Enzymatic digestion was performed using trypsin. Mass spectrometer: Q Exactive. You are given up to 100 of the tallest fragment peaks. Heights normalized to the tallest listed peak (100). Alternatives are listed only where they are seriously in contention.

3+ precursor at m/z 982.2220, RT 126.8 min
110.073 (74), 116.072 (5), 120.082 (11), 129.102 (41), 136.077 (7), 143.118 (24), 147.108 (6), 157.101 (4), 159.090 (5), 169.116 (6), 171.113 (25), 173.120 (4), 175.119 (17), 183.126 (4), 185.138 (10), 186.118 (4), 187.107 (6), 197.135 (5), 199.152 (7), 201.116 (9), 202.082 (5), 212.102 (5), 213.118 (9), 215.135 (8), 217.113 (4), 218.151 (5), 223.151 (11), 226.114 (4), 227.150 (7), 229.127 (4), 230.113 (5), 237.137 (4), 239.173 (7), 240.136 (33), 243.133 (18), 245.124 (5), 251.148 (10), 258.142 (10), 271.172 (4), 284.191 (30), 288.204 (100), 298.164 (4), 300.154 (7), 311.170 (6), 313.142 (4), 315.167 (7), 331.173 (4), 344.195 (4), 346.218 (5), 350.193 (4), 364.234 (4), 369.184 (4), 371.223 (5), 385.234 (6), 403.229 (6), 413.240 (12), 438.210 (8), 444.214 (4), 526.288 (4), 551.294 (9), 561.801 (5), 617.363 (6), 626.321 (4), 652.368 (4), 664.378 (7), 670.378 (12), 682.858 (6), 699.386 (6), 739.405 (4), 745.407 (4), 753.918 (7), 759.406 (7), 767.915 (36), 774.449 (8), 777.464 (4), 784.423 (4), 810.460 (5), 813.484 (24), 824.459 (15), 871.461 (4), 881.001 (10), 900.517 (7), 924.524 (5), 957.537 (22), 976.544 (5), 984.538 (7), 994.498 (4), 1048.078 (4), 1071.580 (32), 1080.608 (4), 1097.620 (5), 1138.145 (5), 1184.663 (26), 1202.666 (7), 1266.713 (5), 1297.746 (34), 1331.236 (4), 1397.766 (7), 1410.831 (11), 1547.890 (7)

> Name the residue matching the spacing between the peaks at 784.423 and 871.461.
The separation is 87.038, consistent with serine (S) at residue mass 87.032.

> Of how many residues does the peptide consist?
Peptide length = 27 residues.

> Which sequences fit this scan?
GIIEKENSLISNVHILLNGSPVTLDIR (prob. 99%)

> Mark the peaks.
* 288.20 = y2+
* 110.07 = imm. H
* 767.92 = b14++
* 1297.75 = y12+
* 1071.58 = y10+
* 1184.66 = b11+
* 171.11 = b2+
* 813.48 = y7+
* 143.12 = a2+
* 957.54 = y9+
* 243.13 = int IE
* 175.12 = y1+
* 824.46 = b15++
* 413.24 = b4+
* 670.38 = b6+
* 1410.83 = y13+
* 881.00 = b16++
* 438.21 = int SNVH
* 774.45 = y14++
* 900.52 = y8+
* 1397.77 = b13+
* 984.54 = b9+
* 1202.67 = y22++
* 315.17 = int NSL
* 759.41 = b14-NH3++
* 1547.89 = y14+
* 403.23 = y3+
* 699.39 = b13++
* 617.36 = y5+
* 202.08 = int NS
* 924.52 = y17++
* 1266.71 = y23++
* 976.54 = p-NH3+++
* 1138.15 = y21++
* 1097.62 = b10+
* 784.42 = b7+
* 652.37 = b6-H2O+
* 871.46 = b8+
* 271.17 = b5++
* 1331.24 = y24++
* 526.29 = int PVTLD
* 237.14 = int VH
* 364.23 = int HIL

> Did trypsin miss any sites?
1, C-terminal to K5.

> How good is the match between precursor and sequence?
Error +1.6 ppm vs. calculated m/z 982.2204.